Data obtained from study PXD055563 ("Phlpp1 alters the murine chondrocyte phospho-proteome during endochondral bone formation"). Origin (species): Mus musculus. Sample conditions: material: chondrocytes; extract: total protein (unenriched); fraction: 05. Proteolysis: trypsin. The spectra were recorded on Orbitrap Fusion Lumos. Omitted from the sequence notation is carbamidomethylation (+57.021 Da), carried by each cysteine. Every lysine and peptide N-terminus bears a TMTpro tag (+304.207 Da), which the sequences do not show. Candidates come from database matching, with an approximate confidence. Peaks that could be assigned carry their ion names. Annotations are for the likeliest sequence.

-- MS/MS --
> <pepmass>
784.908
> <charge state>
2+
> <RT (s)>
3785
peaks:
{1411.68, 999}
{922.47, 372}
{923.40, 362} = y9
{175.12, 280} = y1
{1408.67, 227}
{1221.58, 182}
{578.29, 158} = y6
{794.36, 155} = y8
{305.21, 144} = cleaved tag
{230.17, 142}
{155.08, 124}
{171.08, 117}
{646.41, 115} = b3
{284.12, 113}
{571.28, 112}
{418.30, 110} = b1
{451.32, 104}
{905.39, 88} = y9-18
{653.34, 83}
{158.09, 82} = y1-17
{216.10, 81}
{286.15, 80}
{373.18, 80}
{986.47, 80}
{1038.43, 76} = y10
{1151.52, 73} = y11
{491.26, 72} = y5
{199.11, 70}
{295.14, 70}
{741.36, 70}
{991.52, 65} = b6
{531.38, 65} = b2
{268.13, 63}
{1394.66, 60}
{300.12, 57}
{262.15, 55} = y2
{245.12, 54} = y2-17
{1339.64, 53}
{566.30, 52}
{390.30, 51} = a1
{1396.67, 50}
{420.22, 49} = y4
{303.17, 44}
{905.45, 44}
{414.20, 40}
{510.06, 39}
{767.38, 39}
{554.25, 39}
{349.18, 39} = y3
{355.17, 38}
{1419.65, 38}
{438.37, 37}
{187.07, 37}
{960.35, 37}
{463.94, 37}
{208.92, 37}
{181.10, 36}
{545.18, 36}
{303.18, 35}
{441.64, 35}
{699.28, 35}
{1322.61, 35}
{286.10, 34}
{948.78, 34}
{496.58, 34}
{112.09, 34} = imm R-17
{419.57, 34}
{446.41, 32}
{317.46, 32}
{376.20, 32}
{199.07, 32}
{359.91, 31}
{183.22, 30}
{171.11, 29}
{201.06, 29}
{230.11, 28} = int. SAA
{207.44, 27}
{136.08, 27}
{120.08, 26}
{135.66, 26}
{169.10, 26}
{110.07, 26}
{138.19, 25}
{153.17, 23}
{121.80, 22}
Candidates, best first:
- LLDESESAASSR (near certain)
Chemical formula: C58[13C]7H110N16[15N]2O26; Intensity explained: 31%; Protein: Mesoderm induction early response protein 1 (Mier1, Q5UAK0); Protein positions: 362-373; Protein's organism: Mus musculus; Order taken from the database: S5-E6